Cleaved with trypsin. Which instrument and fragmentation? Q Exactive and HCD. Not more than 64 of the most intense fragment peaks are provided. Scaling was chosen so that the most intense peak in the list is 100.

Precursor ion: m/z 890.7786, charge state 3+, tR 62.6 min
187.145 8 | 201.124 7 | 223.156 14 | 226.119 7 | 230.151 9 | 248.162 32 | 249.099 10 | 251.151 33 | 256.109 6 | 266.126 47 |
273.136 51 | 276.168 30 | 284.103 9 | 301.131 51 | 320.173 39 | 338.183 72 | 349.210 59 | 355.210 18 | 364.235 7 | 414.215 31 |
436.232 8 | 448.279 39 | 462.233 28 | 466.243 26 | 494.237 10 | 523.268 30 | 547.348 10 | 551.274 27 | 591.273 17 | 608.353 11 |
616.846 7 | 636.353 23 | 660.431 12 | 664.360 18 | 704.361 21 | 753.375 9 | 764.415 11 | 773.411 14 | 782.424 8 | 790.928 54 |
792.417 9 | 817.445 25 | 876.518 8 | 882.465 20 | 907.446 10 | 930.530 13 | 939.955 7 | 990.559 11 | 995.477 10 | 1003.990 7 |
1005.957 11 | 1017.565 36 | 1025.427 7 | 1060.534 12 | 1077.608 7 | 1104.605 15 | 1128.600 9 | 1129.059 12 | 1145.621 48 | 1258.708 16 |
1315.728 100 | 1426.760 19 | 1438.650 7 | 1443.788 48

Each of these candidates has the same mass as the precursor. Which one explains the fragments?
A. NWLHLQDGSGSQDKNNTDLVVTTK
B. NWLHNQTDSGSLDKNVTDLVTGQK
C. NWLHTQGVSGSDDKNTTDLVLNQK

Option A.

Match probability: 99%
Identified fragments: y2 at 248.162; y3 at 349.210; y4 at 448.279; y5 at 547.348; y6 at 660.431; y8 at 876.518; y9 at 990.559; y10 at 1104.605; y11++ at 616.846; y18++ at 939.955; y19++ at 1003.990; y20++ at 1060.534; y21++ at 1129.059; b2 at 301.131; b3 at 414.215; b4 at 551.274; b5 at 664.360; b6 at 792.417; b7 at 907.446; b13 at 1438.650; b18++ at 1005.957; y2-H2O at 230.151; y19-NH3++ at 995.477; b2-NH3 at 284.103; a2 at 273.136; internal LHL at 364.235; internal HLQD at 494.237
Probably co-isolated: SIHQGIQSIIIEGETR (2+), giving b2 at 201.124; y2 at 276.168; b3 at 338.183; y4 at 462.233; b4 at 466.243; b5 at 523.268; y5 at 591.273; b6 at 636.353; y6 at 704.361; y7 at 817.445; y8 at 930.530; y9 at 1017.565; b10 at 1077.608; y10 at 1145.621; y11 at 1258.708; y12 at 1315.728; y13 at 1443.788